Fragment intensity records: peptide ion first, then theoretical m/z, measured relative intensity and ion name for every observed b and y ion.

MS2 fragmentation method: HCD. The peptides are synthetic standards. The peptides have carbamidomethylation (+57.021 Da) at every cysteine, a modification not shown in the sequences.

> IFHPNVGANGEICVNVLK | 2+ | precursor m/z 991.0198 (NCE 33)
147.113 154 y1+
260.197 186 y2+
359.265 72 y3+
398.219 999 b3+
473.308 147 y4+
568.778 58 b11++
572.377 43 y5+
609.314 94 b5+
708.383 77 b6+
732.407 113 y6+
765.404 50 b7+
845.491 41 y7+
860.944 51 y16++
861.425 98 b16++
1136.548 171 b11+
1145.598 72 y10+
1249.632 134 b12+
1273.657 193 y12+
1372.725 89 y13+
1583.821 371 y15+

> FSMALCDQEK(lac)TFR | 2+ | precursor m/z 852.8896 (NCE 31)
175.119 999 y1+
235.108 156 b2+
322.187 123 y2+
366.148 190 b3+
423.235 45 y3+
437.185 107 b4+
440.730 39 y6++
623.351 106 y4+
634.801 35 y9++
735.839 45 y11++
752.394 78 y5+
765.834 24 b12++
880.452 88 y6+
953.386 15 b8+
995.479 209 y7+

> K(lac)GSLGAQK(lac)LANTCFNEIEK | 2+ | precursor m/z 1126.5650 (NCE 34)
147.113 369 y1+
258.145 928 b2+
345.177 999 b3+
389.239 252 y3+
518.282 285 y4+
632.325 431 y5+
779.393 357 y6+

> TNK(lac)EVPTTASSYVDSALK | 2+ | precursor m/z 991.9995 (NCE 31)
147.113 71 y1+
216.098 101 b2+
260.197 23 y2+
331.234 22 y3+
416.214 518 b3+
418.266 113 y4+
533.293 89 y5+
545.257 460 b4+
551.275 26 b10++
632.361 63 y6+
644.325 142 b5+
670.341 22 y13++
741.378 15 b6+
784.396 2 y15++
795.425 40 y7+
882.457 43 y8+
884.454 16 y16++
943.473 14 b8+
969.489 94 y9+
1040.526 86 y10+
1101.542 9 b10+
1141.573 28 y11+
1242.621 55 y12+
1339.674 999 y13+
1438.742 91 y14+
1567.785 26 y15+
1723.802 3 b16+

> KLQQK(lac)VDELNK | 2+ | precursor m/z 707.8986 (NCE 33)
147.113 556 y1+
242.186 148 b2+
261.156 999 y2+
349.713 59 b5++
359.193 38 y6++
370.245 190 b3+
374.240 308 y3+
456.761 49 b7++
498.303 103 b4+
503.282 414 y4+
521.282 39 b8++
523.280 31 y8++
587.309 50 y9++
618.309 434 y5+
634.846 29 b10++
698.420 249 b5+
717.378 326 y6+
797.488 398 b6+
912.515 621 b7+
917.494 333 y7+
1041.557 757 b8+
1045.552 295 y8+
1154.642 450 b9+
1173.611 341 y9+
1268.684 244 b10+
1286.695 420 y10+

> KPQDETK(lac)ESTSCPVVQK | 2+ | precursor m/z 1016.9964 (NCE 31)
147.113 539 y1+
226.155 276 b2+
275.171 999 y2+
374.240 514 y3+
469.241 113 b4+
570.361 625 y5+
667.835 83 y11++
730.392 64 y6+
899.447 125 b7+
1028.490 201 b8+
1115.521 260 b9+

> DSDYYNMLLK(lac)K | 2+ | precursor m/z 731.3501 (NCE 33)
147.113 824 y1+
203.066 596 b2+
318.093 732 b3+
347.229 765 y2+
460.313 482 y3+
481.157 110 b4+
573.397 342 y4+
818.480 999 y6+
981.544 677 y7+
1144.607 257 y8+

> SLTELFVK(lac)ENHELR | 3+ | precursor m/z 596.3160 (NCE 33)
175.119 324 y1+
201.123 451 b2+
277.656 24 y4++
288.203 319 y2+
302.171 93 b3+
334.677 27 y5++
399.199 17 y6++
417.246 121 y3+
499.257 367 y7++
548.791 412 y8++
554.305 196 y4+
622.325 596 y9++
668.347 359 y5+
678.867 542 y10++
743.388 141 y11++
793.912 330 y12++
797.390 610 y6+
850.454 69 y13++
997.506 999 y7+
1096.575 603 y8+
1243.643 370 y9+
1356.727 118 y10+

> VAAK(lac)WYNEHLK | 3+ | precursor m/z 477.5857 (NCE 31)
147.113 522 y1+
171.113 699 b2+
242.150 79 b3+
260.197 217 y2+
314.676 27 b5++
397.256 360 y3+
402.206 55 y6++
442.266 113 b4+
453.229 27 b7++
495.246 95 y7++
526.298 174 y4+
595.304 369 y8++
628.345 51 b5+
630.822 345 y9++
640.341 511 y5+
666.341 187 y10++
803.405 814 y6+
989.484 999 y7+
1034.494 22 b8+
1189.600 73 y8+
1260.637 6 y9+

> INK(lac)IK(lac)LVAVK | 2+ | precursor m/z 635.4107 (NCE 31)
228.134 369 b2+
246.181 139 y2+
317.218 335 y3+
416.287 554 y4+
421.789 35 y7++
428.250 950 b3+
521.847 130 y8++
529.371 410 y5+
729.487 595 y6+
741.451 289 b5+
842.571 999 y7+
854.535 178 b6+
953.603 96 b7+
1042.687 518 y8+
1156.730 44 y9+

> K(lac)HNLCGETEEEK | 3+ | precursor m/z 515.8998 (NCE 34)
147.113 240 y1+
203.103 80 y3++
226.616 51 b3++
276.155 317 y2+
283.158 145 b4++
318.148 77 y5++
338.182 849 b2+
405.198 212 y3+
452.225 997 b3+
534.241 251 y4+
565.309 821 b4+
635.288 821 y5+
764.331 183 y6+
782.361 136 b6+
821.352 999 y7+

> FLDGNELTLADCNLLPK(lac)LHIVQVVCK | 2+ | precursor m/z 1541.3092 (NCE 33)
147.113 223 y1+
261.160 534 b2+
376.187 661 b3+
547.251 474 b5+
676.294 999 b6+
789.378 313 b7+
890.425 481 b8+
1074.547 400 b10+

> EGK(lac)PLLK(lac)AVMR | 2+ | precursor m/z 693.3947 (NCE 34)
175.119 54 y1+
187.071 3 b2+
306.159 33 y2+
387.187 250 b3+
395.236 7 y6++
405.228 28 y3+
451.778 4 y7++
476.265 88 y4+
484.240 3 b4+
500.305 126 y8++
597.324 4 b5+
600.363 20 y9++
676.381 152 y5+
710.408 4 b6+
789.465 195 y6+
902.549 95 y7+
999.602 999 y8+
1199.718 4 y9+
1256.740 3 y10+